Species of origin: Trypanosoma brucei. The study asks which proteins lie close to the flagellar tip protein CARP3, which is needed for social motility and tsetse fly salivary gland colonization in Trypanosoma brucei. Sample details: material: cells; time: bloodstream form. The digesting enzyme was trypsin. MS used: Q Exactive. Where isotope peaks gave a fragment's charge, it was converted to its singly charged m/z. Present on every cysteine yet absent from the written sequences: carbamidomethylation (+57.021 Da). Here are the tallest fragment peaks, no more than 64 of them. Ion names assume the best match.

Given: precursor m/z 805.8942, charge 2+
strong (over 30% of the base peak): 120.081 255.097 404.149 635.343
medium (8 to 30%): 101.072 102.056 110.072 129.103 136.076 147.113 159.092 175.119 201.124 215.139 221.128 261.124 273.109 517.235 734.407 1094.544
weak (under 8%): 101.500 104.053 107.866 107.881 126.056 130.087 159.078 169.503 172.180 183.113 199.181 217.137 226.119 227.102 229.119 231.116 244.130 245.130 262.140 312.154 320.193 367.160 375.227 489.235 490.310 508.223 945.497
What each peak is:
immonium E	102.06
immonium M	104.05
y1-H2O	129.10
y1-NH3	130.09
immonium Y	136.08
y1	147.11
internal LS-H2O	183.11
internal LS	201.12
internal LD	229.12
y2-H2O	244.13
b2-H2O	255.10
internal PY	261.12
y2	262.14
b2	273.11
y3	375.23
b3	404.15
a4	489.24
b4	517.24
y5	635.34
y6	734.41
What it could be:
  (+42.01)-TEMLSCLVPYLDK, 0.99
Molecular formula: C71H115N15O23S2
Precursor mass error: +0.4 ppm
Matched intensity: 60%
Bond coverage: 8 of 12
Species: Trypanosoma brucei
Neutral mass: 1609.774 Da